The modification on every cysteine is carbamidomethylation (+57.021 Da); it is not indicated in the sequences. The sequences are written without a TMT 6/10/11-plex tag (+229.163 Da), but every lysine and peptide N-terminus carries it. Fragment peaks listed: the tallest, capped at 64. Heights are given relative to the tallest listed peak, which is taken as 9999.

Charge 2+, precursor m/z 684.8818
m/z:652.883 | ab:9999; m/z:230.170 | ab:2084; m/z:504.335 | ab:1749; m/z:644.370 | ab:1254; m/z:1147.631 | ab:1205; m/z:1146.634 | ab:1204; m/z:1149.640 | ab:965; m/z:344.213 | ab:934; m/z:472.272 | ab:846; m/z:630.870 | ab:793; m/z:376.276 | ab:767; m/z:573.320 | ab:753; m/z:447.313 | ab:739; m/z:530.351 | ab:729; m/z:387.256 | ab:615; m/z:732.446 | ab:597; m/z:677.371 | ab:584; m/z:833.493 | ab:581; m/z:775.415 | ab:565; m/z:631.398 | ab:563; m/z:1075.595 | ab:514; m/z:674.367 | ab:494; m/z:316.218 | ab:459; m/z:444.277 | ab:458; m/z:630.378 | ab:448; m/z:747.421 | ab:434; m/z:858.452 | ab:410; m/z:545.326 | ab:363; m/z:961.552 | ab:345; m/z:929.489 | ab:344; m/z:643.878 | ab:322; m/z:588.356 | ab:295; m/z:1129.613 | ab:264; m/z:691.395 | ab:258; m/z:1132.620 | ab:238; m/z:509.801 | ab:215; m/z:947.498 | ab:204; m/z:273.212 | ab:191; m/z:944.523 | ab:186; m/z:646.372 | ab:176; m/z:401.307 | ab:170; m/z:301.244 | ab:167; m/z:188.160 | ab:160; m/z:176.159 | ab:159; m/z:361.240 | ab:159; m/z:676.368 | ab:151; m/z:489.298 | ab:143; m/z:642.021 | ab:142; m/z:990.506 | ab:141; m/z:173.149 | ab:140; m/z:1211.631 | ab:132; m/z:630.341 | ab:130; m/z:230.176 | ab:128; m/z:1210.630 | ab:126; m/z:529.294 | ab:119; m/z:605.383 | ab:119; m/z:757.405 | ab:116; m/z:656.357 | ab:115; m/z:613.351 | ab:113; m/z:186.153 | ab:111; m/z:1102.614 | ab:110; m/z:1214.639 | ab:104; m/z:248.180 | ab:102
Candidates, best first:
#1 NQTTTM(ox)AK	very high
Modifications: oxidation on M6; Calculated mass: 1367.7484 Da; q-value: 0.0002; Measured neutral mass: 1367.749 Da; Residues the ladder does not order: none
Fragment matches:
y(1)	376.276
y(2)	447.313
b(1)	344.213
b(2)	472.272
b(3)	573.320
b(4)	674.367
b(5)	775.415
y(3)-CH4SO	530.351
y(4)-CH4SO	631.398
y(5)-CH4SO	732.446
y(6)-CH4SO	833.493
y(7)-CH4SO	961.552
b(4)-H2O	656.357
b(5)-H2O	757.405
b(6)-CH4SO	858.452
b(7)-CH4SO	929.489
a(1)	316.218
a(2)	444.277
a(3)	545.326
a(4)	646.372
a(5)	747.421
prec-CH4SO^2	652.883
prec-NH3^2	676.368
whole tag	230.170

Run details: The analysed material came from Rattus norvegicus. Sample details: material: whole brain. Digest: trypsin. Data were collected with HCD fragmentation on Orbitrap Fusion.